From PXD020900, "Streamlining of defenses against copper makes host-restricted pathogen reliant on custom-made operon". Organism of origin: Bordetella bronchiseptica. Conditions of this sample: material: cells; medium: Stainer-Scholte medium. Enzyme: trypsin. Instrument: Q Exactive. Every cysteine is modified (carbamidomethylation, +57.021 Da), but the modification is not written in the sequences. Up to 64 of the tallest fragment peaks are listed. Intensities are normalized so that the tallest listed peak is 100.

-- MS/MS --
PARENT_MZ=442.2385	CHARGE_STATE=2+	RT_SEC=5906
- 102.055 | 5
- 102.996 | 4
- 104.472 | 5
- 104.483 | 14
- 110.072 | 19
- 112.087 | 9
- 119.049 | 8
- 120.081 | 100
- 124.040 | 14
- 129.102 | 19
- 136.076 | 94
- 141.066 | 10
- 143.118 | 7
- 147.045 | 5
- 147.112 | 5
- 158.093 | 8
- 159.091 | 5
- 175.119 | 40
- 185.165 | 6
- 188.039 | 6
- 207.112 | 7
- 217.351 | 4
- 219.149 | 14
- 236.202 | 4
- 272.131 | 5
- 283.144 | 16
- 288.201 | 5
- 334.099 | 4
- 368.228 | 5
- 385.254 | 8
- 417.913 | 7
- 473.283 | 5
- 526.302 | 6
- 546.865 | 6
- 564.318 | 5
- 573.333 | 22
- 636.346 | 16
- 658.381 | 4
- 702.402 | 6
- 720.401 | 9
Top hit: YFSTPLR (prob. 98%)
Modifications: none | Precursor error: +2.8 ppm | Intensity explained: 58% | Bonds covered: 5 of 6 | Source protein: sulfate adenylyltransferase (cysN, A0ABR4R9N5) | Position in protein: 89-95 | Neutral mass: 882.462 Da
Fragment assignments: 112.087 is immonium R-NH3, 120.081 is immonium F, 136.076 is immonium Y, 158.093 is y1-NH3, 175.119 is y1, 283.144 is a2, 288.201 is y2, 368.228 is y3-NH3, 385.254 is y3, 573.333 is y5, 720.401 is y6